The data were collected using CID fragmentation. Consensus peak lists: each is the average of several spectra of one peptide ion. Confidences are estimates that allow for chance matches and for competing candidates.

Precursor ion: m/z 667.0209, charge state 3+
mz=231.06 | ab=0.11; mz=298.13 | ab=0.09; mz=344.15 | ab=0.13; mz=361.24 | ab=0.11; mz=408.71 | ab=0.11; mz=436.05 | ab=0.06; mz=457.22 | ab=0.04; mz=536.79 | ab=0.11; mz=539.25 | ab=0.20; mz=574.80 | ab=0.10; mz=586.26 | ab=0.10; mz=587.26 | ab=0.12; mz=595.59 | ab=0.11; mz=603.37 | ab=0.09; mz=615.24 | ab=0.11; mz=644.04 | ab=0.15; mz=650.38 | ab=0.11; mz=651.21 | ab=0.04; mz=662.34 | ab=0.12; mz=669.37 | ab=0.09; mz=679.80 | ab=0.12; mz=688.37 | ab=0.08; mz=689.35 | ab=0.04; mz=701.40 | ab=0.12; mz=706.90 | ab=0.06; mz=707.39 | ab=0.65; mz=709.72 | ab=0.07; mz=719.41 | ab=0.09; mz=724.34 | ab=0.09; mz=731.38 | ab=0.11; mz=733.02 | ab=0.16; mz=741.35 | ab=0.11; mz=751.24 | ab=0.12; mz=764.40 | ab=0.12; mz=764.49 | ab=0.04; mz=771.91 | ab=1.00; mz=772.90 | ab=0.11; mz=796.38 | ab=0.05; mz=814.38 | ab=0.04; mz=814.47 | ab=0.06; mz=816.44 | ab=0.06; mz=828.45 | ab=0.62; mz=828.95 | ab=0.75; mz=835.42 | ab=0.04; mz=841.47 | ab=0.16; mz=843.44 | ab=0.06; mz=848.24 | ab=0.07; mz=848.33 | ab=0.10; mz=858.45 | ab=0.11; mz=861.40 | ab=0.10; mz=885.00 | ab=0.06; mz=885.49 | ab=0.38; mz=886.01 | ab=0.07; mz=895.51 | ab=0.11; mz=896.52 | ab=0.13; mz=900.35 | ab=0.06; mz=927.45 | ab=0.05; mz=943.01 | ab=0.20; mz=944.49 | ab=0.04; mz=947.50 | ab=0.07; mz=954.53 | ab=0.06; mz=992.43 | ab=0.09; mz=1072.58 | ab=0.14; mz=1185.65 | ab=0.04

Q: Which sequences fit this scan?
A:
- DDLLEDLLKEPDELTIK [99%]

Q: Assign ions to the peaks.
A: 771.91 = y13++, 828.95 = y14++ M+1, 707.39 = y12++, 828.45 = y14++, 1072.58 = y9, 344.15 = b3, 536.79 = y9++, 231.06 = b2, 361.24 = y3, 861.40 = b15-H2O++, 586.26 = b5, 603.37 = y5, 885.00 = y15++, 927.45 = b8, 796.38 = b7-H2O, 944.49 = y8, 457.22 = b4, 814.38 = b7, 1185.65 = y10

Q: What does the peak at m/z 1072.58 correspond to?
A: At m/z 1072.58: y9, corresponding to the last 9 residues (KEPDELTIK), charge 1+.

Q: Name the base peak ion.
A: m/z 771.91 is labelled y13++, which refers to the last 13 residues (EDLLKEPDELTIK), charge 2+.

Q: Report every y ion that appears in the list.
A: y3, y5, y8, y9, y10, y12, y13, y14 and y15.